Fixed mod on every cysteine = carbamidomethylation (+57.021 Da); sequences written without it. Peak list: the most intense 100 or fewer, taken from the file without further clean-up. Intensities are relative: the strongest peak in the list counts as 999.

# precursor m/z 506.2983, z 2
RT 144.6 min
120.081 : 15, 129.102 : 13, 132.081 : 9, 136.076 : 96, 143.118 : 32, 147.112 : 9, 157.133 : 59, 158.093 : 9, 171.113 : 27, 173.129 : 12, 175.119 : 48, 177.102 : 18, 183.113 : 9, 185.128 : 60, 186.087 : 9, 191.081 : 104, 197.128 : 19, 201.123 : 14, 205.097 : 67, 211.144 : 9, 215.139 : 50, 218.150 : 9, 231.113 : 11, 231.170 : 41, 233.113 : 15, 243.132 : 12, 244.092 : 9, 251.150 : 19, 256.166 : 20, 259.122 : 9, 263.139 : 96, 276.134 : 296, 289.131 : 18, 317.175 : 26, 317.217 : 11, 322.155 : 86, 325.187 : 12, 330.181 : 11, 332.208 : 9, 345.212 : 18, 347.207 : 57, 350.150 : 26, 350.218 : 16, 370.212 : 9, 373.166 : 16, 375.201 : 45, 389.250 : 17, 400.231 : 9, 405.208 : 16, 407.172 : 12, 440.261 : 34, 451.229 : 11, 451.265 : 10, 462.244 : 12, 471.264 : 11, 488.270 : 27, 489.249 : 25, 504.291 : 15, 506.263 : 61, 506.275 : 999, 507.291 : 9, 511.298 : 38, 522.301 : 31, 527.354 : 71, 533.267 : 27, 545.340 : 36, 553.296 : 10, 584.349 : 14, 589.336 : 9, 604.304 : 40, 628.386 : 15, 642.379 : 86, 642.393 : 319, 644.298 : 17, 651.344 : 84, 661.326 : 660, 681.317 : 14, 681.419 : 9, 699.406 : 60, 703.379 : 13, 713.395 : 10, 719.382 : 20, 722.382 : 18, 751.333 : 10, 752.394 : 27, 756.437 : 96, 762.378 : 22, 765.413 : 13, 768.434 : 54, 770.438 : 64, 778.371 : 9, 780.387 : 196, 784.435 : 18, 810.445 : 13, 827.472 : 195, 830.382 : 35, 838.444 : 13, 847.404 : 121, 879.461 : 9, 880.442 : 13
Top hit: ALANPGVLTR
Est. probability: 0.90
Calculated mass: 1010.5873 Da; Precursor error: -5.2 ppm; Intensity explained: 16%; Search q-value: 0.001; Peptide ends: one end was not made by the enzyme
Identified fragments:
mz,ion
157.133,a2
158.093,y1-NH3
175.119,y1
185.128,b2
256.166,b3
370.212,b4
389.250,y3
545.340,y5
642.393,y6
756.437,y7
810.445,y8-NH3
827.472,y8

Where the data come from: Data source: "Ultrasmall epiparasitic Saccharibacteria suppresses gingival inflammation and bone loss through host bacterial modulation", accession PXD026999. Sample origin: Schaalia odontolytica. Recorded for this sample: material: cell wall; medium: brain heart infusion (BHI) broth; time: 24 h growth; extract: mutanolysin-released cell wall proteins. Enzymatic digestion was performed using trypsin. Tandem mass spectra were obtained on Orbitrap Fusion.